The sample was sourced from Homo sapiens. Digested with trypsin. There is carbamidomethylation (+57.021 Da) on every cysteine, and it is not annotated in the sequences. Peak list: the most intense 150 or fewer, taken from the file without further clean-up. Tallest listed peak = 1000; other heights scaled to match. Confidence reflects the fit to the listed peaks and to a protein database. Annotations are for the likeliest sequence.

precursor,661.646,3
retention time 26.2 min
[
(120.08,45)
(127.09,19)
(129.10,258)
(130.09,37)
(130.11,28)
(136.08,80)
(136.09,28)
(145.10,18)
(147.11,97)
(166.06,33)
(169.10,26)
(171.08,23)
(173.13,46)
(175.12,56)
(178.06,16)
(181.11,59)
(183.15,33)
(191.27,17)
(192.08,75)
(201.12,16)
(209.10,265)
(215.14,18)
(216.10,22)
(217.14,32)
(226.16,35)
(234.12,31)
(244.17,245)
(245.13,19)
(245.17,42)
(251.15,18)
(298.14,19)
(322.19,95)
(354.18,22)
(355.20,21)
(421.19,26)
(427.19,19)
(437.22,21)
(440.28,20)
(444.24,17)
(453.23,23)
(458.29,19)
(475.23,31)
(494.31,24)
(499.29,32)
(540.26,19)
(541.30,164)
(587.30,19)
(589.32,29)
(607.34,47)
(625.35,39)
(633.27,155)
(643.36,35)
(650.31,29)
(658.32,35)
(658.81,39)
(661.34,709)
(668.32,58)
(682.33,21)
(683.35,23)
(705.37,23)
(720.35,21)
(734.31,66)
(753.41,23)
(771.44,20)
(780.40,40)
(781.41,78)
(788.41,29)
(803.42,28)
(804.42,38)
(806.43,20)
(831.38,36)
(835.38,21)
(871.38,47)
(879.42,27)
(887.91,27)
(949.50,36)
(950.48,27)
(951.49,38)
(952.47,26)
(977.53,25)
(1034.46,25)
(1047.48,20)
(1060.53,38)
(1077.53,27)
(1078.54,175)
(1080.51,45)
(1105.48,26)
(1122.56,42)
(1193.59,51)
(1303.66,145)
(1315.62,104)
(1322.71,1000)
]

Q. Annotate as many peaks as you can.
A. y1 (147.11), y3 (421.19), y5 (633.27), y6 (734.31), y7 (871.38), y9 (1105.48), y11 (1315.62), y11(2+) (658.32), y14(2+) (831.38), y15(2+) (887.91), b2 (209.10), b3 (322.19), b4 (453.23), b5 (540.26), b6 (668.32), b9 (949.50), y1-H2O (129.10), y1-NH3 (130.09), y7-H2O(2+) (427.19), b6-H2O (650.31), a2 (181.11), internal PLAYHT (683.35), imm. Y (136.08), y1-H2O iso1 (130.11)

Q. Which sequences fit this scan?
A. {"AHLMSQPLAYHTPDCNK": "99%"}

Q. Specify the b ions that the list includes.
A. b2, b3, b4, b5, b6 and b9.

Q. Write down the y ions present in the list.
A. y1, y3, y5, y6, y7, y9, y11, y14 and y15.

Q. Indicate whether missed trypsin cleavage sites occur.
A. There are none.

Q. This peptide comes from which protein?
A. Betaine--homocysteine S-methyltransferase 1 (BHMT, Q93088), residues 242 to 258.